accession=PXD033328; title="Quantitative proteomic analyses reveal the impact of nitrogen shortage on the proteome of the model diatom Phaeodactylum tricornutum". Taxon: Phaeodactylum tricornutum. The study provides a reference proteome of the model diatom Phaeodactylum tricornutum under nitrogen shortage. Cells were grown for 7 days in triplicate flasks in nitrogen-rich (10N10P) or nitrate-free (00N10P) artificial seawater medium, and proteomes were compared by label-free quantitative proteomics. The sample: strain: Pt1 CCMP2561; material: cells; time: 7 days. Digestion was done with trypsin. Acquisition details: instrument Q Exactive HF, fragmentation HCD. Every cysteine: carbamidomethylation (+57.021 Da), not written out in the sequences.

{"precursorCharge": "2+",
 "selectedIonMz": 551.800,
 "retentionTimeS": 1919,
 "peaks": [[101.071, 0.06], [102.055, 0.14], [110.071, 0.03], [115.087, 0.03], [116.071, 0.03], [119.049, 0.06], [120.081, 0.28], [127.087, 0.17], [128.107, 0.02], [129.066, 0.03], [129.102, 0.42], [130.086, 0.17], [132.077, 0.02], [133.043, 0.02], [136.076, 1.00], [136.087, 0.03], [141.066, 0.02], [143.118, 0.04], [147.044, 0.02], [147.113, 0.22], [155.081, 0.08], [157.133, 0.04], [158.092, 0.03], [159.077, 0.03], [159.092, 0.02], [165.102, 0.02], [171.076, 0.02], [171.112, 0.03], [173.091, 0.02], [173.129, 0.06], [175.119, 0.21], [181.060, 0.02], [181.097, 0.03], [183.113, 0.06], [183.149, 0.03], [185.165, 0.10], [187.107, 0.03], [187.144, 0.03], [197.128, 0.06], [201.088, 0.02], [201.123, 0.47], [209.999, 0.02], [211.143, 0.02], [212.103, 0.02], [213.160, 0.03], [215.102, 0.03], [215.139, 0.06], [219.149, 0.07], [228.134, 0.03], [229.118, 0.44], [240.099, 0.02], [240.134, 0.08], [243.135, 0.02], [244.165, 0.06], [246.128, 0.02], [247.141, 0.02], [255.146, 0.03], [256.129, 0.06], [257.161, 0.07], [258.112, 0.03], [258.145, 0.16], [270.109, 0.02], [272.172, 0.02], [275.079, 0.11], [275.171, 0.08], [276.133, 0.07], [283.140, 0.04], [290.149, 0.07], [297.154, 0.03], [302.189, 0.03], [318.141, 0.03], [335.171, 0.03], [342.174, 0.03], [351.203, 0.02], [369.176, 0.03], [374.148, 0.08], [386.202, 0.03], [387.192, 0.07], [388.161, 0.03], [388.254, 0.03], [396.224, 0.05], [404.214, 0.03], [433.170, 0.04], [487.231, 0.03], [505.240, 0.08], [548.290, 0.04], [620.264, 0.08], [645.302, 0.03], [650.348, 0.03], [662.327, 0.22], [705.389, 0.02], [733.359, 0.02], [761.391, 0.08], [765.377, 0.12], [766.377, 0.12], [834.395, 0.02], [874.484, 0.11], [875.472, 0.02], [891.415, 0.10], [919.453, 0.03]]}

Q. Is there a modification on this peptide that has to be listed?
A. Negative.

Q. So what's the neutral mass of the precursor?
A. Mass (neutral) 1101.585 Da, computed as (m/z − 1.00728) × 2.

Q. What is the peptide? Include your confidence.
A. VELVNCIQK
Confidence in the match: 0.99

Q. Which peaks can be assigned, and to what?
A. 201.123 [a2], 229.118 [b2], 129.102 [y1-H2O], 147.113 [y1], 662.327 [y5], 130.086 [y1-NH3], 258.145 [y2-NH3], 102.055 [Imm-E], 874.484 [y7], 275.171 [y2], 761.391 [y6], 374.148 [internal-VNC], 257.161 [y2-H2O], 101.071 [Imm-Q], 548.290 [y4], 388.161 [internal-NCI], 645.302 [y5-NH3], 487.231 [internal-LVNC], 388.254 [y3], 133.043 [Imm-C(cam)]